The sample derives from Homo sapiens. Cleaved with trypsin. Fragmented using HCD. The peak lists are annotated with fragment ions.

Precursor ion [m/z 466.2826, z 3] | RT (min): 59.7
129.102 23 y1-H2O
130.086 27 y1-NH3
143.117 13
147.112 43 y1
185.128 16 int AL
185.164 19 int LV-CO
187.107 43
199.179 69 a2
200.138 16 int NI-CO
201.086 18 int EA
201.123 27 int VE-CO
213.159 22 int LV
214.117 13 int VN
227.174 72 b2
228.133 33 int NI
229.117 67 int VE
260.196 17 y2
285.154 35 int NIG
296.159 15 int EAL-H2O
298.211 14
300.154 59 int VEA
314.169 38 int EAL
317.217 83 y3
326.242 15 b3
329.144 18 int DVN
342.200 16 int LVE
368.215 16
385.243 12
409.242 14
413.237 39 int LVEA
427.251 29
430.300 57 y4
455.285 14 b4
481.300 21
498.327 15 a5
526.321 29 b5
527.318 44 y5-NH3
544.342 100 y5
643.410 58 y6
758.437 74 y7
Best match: LLVEALDVNIGIK
Conf.: firm, 99%
Mods: none
Precursor mass error: -5.5 ppm
Share of listed intensity explained: 88%
Backbone bonds with an ion: 11 of 12
Species: Homo sapiens
Neutral mass: 1395.826 Da
Residues whose order the peaks leave open: none